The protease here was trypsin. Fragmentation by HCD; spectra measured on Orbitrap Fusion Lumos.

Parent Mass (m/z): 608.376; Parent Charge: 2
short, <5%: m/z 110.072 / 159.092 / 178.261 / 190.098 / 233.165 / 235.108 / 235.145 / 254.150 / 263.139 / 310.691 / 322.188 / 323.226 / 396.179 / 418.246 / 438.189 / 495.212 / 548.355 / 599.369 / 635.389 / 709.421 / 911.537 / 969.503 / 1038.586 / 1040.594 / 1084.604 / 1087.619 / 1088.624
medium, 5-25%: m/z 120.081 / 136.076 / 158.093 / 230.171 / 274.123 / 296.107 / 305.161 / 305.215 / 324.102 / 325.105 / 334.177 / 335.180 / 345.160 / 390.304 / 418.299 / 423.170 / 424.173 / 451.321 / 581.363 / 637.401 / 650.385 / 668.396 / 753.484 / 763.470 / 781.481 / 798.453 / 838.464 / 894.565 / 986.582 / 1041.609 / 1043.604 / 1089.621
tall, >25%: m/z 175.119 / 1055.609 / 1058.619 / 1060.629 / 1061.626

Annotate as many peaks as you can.
175.119  y1
781.481  b4
668.396  b3
894.565  b5
120.081  immonium F
418.299  b1
305.161  y2-NH3
581.363  b2
798.453  y6
136.076  immonium Y
650.385  b3-H2O
305.215  cleaved tag
158.093  y1-NH3
763.470  b4-H2O
753.484  a4
390.304  a1
322.188  y2
418.246  y3-NH3
599.369  p-H2O^2+
635.389  y5
548.355  y4

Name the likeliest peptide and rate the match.
1) [+304.2071]-LYSLLFR	0.99

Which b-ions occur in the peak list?
b1, b2, b3, b4 and b5.